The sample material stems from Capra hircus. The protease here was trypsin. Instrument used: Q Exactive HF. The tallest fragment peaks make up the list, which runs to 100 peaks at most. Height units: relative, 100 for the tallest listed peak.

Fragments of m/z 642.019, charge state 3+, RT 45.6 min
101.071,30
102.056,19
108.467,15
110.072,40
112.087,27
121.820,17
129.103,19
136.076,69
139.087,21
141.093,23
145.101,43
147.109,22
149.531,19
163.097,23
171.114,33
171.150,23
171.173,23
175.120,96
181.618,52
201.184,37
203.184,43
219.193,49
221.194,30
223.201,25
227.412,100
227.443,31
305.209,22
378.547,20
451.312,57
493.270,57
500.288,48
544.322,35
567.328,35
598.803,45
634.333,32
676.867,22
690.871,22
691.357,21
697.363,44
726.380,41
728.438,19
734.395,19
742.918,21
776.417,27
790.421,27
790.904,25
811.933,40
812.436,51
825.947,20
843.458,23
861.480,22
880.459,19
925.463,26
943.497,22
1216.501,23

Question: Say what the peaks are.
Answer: 175.120 y1 +R; 544.322 y5; 728.438 y7 +AI; 843.458 y8 +D; 500.288 y9^2 +R; 493.270 b1 +(itraq8)-M(cam); 697.363 b3 +FG; 925.463 b5 +ID; 598.803 b7^2 +RD; 634.333 b8^2 +A; 690.871 b9^2 +I; 726.380 b10^2 +A; 790.421 b11^2 +Q; 825.947 b12^2 +A; 101.071 imm Q; 112.087 imm R-17

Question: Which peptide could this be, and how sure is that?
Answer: (itraq8)-M(cam)FGIDRDAIAQAVR, 90%

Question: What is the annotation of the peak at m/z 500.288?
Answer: Peak at m/z 500.288, assigned y9^2: the last 9 residues (RDAIAQAVR), charge 2+.

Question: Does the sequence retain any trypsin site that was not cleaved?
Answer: The count is 1, after R6.

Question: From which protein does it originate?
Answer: Transketolase (TKT, A0A452FKN8), residues 604 to 617.

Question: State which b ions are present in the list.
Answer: b1, b3, b5, b7, b8, b9, b10, b11 and b12.